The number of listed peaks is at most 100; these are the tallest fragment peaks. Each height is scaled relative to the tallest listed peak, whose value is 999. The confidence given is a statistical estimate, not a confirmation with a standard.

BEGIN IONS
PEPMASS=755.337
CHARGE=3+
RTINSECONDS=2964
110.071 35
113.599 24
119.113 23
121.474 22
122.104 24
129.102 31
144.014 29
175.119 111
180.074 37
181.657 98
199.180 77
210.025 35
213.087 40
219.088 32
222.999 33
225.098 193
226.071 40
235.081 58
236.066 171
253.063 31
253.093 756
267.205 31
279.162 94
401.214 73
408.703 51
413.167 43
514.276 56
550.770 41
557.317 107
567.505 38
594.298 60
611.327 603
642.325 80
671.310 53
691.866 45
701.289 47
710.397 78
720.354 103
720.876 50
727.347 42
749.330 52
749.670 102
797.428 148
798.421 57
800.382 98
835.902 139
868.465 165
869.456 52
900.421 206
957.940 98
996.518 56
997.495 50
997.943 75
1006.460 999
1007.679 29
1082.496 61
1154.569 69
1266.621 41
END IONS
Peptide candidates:
  DHPDEAC[+57.0215]GVLAGPEGSDRPER, 0.99
Modified residues: carbamidomethylation on C7
Molecular formula: C91H142N30O36S
Matched intensity: 59%
Bonds covered: 11 of 20
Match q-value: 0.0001
Protein match: CysO-cysteine peptidase (mec, P9WHS1)
Residues: 28-48
Stretches of unproven order: D1-H2, C7-G8, L10-E14, G15-D17, P19-E20
Matched peaks: 110.071 imm(H), 175.119 y1+, 213.087 internal PD, 225.098 a2+, 235.081 b2-H2O+, 253.093 b2+, 279.162 y4++, 401.214 y3+, 408.703 y7++, 413.167 internal PDEA, 557.317 y4+, 642.325 y12++, 671.310 y19+++, 691.866 y13++, 749.330 prec-H2O+++, 749.670 prec-NH3+++, 800.382 y15++, 835.902 y16++, 900.421 y17++, 957.940 y18++, 997.943 y19-NH3++, 1006.460 y19++, 1082.496 y10-NH3+, 1266.621 y12-NH3+
Another precursor seems to contribute: ILEGTQASVPPQGGR/2 at m/z 755.41, with 514.276 y5+, 611.327 y6+, 710.397 y7+, 797.428 y8+, 868.465 y9+, 996.518 y10+

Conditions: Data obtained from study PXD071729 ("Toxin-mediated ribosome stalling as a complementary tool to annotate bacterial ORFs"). Organism: Mycobacterium tuberculosis H37Rv. Enzyme used for proteolysis: trypsin. Measurements were performed with Orbitrap Eclipse as the instrument.